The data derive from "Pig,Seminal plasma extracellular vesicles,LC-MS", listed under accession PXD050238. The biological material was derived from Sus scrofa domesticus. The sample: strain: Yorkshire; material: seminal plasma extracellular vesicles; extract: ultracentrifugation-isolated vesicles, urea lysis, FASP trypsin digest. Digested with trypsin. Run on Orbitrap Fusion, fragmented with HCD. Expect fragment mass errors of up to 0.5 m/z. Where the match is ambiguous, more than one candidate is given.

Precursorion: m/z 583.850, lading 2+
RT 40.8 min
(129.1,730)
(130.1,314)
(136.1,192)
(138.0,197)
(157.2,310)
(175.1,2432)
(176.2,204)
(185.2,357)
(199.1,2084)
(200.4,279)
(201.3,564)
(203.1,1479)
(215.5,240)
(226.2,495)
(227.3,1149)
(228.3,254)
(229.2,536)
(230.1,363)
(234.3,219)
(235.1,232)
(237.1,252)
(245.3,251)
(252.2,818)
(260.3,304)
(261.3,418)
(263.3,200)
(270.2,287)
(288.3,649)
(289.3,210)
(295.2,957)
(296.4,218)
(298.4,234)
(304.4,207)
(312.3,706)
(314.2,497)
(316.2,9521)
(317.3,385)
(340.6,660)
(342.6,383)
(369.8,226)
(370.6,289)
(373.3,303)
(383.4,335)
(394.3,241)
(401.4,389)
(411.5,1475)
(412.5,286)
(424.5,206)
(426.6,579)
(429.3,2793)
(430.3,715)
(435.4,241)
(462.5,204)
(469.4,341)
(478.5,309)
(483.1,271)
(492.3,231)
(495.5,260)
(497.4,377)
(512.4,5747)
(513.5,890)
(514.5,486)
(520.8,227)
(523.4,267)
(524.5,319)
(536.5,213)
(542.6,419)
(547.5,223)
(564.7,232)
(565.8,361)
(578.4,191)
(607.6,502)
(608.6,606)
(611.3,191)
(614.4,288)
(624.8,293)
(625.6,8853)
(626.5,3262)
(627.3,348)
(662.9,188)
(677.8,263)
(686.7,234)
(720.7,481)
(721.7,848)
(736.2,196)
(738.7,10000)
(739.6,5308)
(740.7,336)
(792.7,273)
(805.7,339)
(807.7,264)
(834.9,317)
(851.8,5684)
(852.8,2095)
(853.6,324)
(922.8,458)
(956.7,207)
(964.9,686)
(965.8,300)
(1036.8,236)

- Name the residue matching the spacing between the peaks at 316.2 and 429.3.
  Subtraction gives 113.1, which matches the residue mass of leucine or isoleucine (L/I) (113.1).

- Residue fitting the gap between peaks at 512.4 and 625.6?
  The gap amounts to 113.2; the matching residue is leucine or isoleucine (L/I) at residue mass 113.1.

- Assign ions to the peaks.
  {"y1 or a2": 175.1, "b2-H2O": 185.2, "b2": 203.1, "a3": 288.3, "y2-NH3": 295.2, "b3-H2O": 298.4, "y2": 312.3, "b3": 316.2, "y3-NH3": 394.3, "a4": 401.4, "y3 or b4-H2O": 411.5, "b4": 429.3, "b4 13C": 430.3, "y4-NH3": 495.5, "y4": 512.4, "y4 13C": 513.5, "b5-H2O": 524.5, "b5": 542.6, "y5-H2O": 607.6, "y5": 625.6, "y5 13C": 626.5, "y6-H2O": 720.7, "y6-NH3": 721.7, "y6": 738.7, "y6 13C": 739.6, "y7": 851.8, "y7 13C": 852.8}

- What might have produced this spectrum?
  #1 SDIIILTVHR [99%]

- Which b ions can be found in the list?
  b2, b3, b4 and b5.

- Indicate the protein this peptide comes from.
  Metalloreductase STEAP4 (STEAP4, F1CNZ4), residues 74 to 83; the same sequence is also encoded elsewhere (other genes: 6).